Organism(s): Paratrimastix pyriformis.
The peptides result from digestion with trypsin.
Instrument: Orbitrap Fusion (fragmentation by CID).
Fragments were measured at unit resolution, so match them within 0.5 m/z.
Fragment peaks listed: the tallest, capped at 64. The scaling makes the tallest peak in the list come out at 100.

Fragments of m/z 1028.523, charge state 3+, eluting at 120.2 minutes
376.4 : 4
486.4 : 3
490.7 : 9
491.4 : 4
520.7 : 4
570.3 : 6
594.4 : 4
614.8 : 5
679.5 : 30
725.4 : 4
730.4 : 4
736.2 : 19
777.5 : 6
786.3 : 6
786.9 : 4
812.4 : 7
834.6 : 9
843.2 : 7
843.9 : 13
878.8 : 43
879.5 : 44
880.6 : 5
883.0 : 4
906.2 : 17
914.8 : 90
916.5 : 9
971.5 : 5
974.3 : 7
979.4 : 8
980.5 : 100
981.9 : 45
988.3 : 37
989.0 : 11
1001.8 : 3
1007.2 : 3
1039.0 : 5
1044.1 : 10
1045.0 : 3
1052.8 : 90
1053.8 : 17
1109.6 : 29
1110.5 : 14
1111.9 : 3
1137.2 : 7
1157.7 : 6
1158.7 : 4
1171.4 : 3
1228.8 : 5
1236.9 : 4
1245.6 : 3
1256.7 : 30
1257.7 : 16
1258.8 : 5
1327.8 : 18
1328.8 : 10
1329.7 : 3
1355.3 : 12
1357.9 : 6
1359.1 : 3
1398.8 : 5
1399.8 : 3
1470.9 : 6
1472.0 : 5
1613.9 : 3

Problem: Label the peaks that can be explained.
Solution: 376.4 is y1+, 594.4 is y3+, 725.4 is y4+, 812.4 is y5+, 980.5 is y7+, 490.7 is y7++, 1109.6 is y8+, 1256.7 is y9+, 1327.8 is y10+, 1398.8 is y11+, 1613.9 is y13+, 730.4 is b4+, 971.5 is b6+, 486.4 is b6++, 1157.7 is b8+, 1228.8 is b9+, 1357.9 is b10+, 679.5 is b10++, 1470.9 is b11+, 736.2 is b11++, 843.9 is b13++, 878.8 is b14++, 914.8 is b15++, 988.3 is b16++, 1052.8 is b17++, 1245.6 is b21++, 777.5 is b12-H2O++, 834.6 is b13-H2O++, 1110.5 is y8+ iso1, 1158.7 is b8+ iso1, 1257.7 is y9+ iso1, 1328.8 is y10+ iso1, 1359.1 is b10+ iso1, 1399.8 is y11+ iso1, 1472.0 is b11+ iso1

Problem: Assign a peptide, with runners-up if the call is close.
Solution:
1. (+229.16)-AYHEQLSVAEITNAAFEPASMM(+15.99)AK(+229.16) [very likely, 95%]
2. (+229.16)-AYHEQLSVAEITNAAFEPASM(+15.99)MAK(+229.16) [long shot, 5%]